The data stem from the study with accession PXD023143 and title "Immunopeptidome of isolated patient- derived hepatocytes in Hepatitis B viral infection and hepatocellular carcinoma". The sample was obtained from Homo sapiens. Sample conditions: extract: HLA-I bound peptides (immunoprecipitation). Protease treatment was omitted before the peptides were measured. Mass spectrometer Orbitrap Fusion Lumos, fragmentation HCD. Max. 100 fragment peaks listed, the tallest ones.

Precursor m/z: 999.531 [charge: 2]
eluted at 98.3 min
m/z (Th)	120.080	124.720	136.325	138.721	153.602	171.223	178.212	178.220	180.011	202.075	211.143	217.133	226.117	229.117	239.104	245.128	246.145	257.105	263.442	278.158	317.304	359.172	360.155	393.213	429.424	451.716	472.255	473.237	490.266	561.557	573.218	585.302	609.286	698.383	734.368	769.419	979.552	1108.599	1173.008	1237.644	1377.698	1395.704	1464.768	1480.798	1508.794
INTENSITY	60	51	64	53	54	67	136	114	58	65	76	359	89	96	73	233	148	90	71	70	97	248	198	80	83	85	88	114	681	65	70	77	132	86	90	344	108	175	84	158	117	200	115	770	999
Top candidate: ADIERIAPLEEGTLPFNL
Chance of being right: 0.99
Competing matches: none found
Mods: none | Backbone bonds with an ion: 10 of 17 | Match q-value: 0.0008 | Protein's organism: Homo sapiens | Precursor neutral mass: 1997.047 Da | Order not shown by the fragments: A1-R5, P8-L9, G12-T13, N17-L18
Assignments: 246.15 y2 +NL | 393.21 y3 +F | 490.27 y4 +P | 585.30 b5 | 698.38 b6 +I | 769.42 b7 +A | 979.55 b9 +PL | 1108.60 b10 +E | 1237.64 b11 +E | 1395.70 b13 +GT | 1508.79 b14 +L | 229.12 y2-NH3 | 472.26 y4-H2O | 473.24 y4-NH3 | 1377.70 b13-H2O | 1480.80 a14 | 211.14 internal PL | 217.13 internal PF-CO | 245.13 internal PF | 359.17 internal PFN | 120.08 immonium F